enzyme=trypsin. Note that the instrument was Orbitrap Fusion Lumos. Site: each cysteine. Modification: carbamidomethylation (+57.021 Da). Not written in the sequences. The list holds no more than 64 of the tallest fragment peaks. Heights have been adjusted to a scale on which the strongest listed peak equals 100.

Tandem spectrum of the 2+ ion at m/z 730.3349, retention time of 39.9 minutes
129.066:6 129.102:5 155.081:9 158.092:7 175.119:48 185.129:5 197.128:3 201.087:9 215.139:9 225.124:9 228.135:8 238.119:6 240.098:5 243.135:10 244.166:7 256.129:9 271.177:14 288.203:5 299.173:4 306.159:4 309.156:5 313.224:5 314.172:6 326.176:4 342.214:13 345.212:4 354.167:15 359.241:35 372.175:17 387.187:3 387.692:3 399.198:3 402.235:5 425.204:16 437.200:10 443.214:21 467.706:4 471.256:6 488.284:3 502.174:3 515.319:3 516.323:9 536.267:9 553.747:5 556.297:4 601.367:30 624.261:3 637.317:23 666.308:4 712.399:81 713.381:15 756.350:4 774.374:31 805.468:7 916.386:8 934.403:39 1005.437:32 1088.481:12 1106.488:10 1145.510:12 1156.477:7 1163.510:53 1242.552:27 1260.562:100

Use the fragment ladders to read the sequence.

The precursor at m/z 730.3349 with charge 2+ has a neutral mass of 1458.655 Da.

y series, reading in from the C-terminus, initial value water plus a proton (19.018):
y1 175.119: +156.101 = R
y2 306.159: +131.040 = M
y3 437.200: +131.041 = M
y4 536.267: +99.067 = V
y5 637.317: +101.050 = T
y6 774.374: +137.057 = H
y7 934.403: +160.029 = C(+57.02)
y8 1005.437: +71.034 = A
y9 1106.488: +101.051 = T
y10 1163.510: +57.022 = G
y11 1260.562: +97.052 = P
The last y ion falls 199.10 short of MH+, which corresponds to maybe A + Q; order not shown

What the steps support is [199.10 Da]PGTACHTVMMR; they leave the rest open.

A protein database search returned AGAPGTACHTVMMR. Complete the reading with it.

- AGA: calculated 199.096, observed 199.10
Calculated mass 1458.653 Da; observed 1458.655 Da.

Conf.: 0.99
Matched peaks:
b(2)	129.07
internal PG	155.08
y(1)-NH3	158.09
y(1)	175.12
internal PGT-H2O	238.12
internal PGT	256.13
y(2)	306.16
y(3)	437.20
y(7)++	467.71
y(4)	536.27
y(9)++	553.75
y(5)	637.32
y(12)++	666.31
y(6)	774.37
y(7)-H2O	916.39
y(7)	934.40
y(8)	1005.44
y(9)-H2O	1088.48
y(9)	1106.49
y(10)-H2O	1145.51
y(10)	1163.51
y(11)-H2O	1242.55
y(11)	1260.56